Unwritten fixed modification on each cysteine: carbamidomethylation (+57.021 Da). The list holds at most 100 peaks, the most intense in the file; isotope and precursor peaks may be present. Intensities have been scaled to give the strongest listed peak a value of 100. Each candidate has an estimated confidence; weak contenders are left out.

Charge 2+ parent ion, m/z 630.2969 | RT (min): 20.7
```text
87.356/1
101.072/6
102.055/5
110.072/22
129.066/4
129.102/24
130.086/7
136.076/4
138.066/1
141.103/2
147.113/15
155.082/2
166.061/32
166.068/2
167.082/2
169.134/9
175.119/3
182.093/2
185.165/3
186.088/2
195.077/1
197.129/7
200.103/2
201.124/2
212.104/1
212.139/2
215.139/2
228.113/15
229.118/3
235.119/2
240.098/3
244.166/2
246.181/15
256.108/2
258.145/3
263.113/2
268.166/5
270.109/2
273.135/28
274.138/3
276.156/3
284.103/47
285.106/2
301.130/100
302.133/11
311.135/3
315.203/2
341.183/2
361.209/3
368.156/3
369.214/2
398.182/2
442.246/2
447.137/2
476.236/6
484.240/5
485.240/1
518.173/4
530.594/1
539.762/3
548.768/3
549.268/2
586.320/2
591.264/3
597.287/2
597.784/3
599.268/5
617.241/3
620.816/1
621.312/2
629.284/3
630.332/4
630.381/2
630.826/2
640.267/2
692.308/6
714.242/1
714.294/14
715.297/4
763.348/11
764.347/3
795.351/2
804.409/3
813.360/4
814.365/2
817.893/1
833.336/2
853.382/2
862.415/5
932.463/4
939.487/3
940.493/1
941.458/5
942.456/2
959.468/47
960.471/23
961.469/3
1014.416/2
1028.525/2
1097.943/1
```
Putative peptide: YHPVATDDDVK 99%
Mods: none; Precursor mass error: -3.0 ppm; Intensity explained: 61%; Bond coverage: 10 of 10; Species: Sparus aurata; Neutral mass: 1258.579 Da
Matched peaks: b2 = 301.13; y9 = 959.47; a2 = 273.14; y1-H2O = 129.10; y9 isotope = 960.47; imm H = 110.07; y2 = 246.18; y1 = 147.11; b2 isotope = 302.13; y7 = 763.35; int(PV-CO) = 169.13; int(PV) = 197.13; y1-NH3 = 130.09; y6 = 692.31; y4 = 476.24; int(PVA) = 268.17; int(PVATDD) = 599.27; y8 = 862.42; int(PVATD) = 484.24; y9-H2O = 941.46; imm Y = 136.08; a2 isotope = 274.14; y7 isotope = 764.35; y10-H2O^2+ = 539.76; y10^2+ = 548.77; y5 = 591.26; y3 = 361.21; y9 2nd isotope = 961.47; y10^2+ isotope = 549.27; int(TDDD) = 447.14; b9 = 1014.42; int(PVAT) = 369.21; y9-H2O isotope = 942.46; b3 = 398.18; int(HP) = 235.12; int(PVATD) isotope = 485.24

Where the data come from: organism=Sparus aurata. Liver proteins extracted in urea/thiourea/CHAPS, cleaned up, SP3 digestion with Trypsin/LysC; 500 ng peptides on nanoLC (50 cm C18 EASY-Spray) coupled to Q Exactive, positive-mode DDA top-10 HCD, label-free. The protease here was trypsin. Acquisition instrument: Q Exactive.